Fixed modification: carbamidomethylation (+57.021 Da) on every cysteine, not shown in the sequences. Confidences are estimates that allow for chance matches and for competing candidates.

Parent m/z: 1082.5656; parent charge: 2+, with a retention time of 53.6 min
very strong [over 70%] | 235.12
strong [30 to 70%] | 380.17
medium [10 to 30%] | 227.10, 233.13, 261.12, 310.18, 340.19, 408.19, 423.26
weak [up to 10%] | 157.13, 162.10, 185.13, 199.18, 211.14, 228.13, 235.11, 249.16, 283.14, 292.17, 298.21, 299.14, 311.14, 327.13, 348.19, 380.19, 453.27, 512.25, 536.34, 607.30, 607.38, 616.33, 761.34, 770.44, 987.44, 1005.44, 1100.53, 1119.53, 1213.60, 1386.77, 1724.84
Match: HPYFYAPELLYYAIIYK, probability 90%
Elemental formula: C111H150N20O25 | Error: +3.9 ppm | Cleavages seen: 7 of 16 | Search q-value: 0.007 | Stretches of unproven order: H1-P2, Y3-E8, L9-Y11, Y16-K17
Peak assignments: internal AI-CO 157.13, internal AI 185.13, internal PE 227.10, internal PY-CO 233.13, internal YA 235.11, b2 235.12, internal PY 261.12, internal YF-CO 283.14, y2-H2O 292.17, internal AII 298.21, internal YY-CO 299.14, y2 310.18, internal YF 311.14, internal YY 327.13, internal PEL 340.19, internal YAI 348.19, b3-H2O 380.17, internal PYF 408.19, y3 423.26, internal PELL 453.27, y4 536.34, b10-H2O 2+ 607.30, y5 607.38, internal PELLY 616.33, b6-H2O 761.34, y6 770.44, b8-H2O 987.44, b8 1005.44, b9-H2O 1100.53, b10-H2O 1213.60

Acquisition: Peptides were generated by digestion with trypsin. Measured on Q Exactive (HCD).